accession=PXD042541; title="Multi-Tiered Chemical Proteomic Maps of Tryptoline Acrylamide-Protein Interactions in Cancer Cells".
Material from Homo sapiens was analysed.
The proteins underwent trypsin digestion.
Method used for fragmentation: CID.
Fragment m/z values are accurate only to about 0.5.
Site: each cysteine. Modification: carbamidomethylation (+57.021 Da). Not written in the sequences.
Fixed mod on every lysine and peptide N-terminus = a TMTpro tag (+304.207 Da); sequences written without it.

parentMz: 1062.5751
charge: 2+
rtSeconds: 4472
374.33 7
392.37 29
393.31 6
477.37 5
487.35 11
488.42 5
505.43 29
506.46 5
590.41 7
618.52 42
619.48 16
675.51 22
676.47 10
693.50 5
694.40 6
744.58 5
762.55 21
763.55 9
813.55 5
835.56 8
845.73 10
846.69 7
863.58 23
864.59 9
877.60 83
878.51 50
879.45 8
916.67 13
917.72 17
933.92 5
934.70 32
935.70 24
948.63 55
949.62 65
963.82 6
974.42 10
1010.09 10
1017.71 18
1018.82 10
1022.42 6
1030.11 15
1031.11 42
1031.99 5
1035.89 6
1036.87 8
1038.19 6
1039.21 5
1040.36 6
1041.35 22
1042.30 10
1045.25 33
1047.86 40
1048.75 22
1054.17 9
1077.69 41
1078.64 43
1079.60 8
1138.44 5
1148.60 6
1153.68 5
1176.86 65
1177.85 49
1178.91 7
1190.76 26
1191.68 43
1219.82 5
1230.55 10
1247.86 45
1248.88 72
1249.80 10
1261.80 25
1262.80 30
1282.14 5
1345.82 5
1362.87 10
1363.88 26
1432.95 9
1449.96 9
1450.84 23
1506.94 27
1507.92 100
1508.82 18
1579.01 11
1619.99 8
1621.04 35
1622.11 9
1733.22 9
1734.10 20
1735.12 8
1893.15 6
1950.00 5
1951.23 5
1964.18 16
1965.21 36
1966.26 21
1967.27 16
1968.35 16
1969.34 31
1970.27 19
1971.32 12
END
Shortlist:
#1 SLLGSTAIEAPSSTCVAR | very strong
Chemical formula: C83[13C]7H155N23[15N]2O31S
Calculated monoisotopic mass: 2123.1217 Da
Error: +6.6 ppm
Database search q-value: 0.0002
From protein: Holliday junction recognition protein (HJURP, Q8NCD3)
Residues: 649-666
Taxon: Homo sapiens
Observed mass: 2123.136 Da
Matched peaks: 392.37: b1; 393.31: b1 iso1; 477.37: a2; 487.35: y4-18 or b2-18; 505.43: y4 or b2; 618.52: b3; 619.48: b3 iso1; 675.51: b4 or y6-18; 693.50: y6; 744.58: b5-18; 762.55: b5 or y7-18; 835.56: a6; 845.73: b6-18; 863.58: b6; 864.59: b6 iso1; 877.60: y8; 878.51: y8 iso1; 916.67: b7-18; 917.72: b7-17; 934.70: b7; 935.70: b7 iso1; 948.63: y9; 1047.86: b8; 1048.75: b8 iso1; 1077.69: y10; 1176.86: b9; 1177.85: b9 iso1; 1190.76: y11; 1219.82: a10; 1247.86: b10; 1261.80: y12; 1345.82: y13-17; 1362.87: y13; 1449.96: y14; 1506.94: y15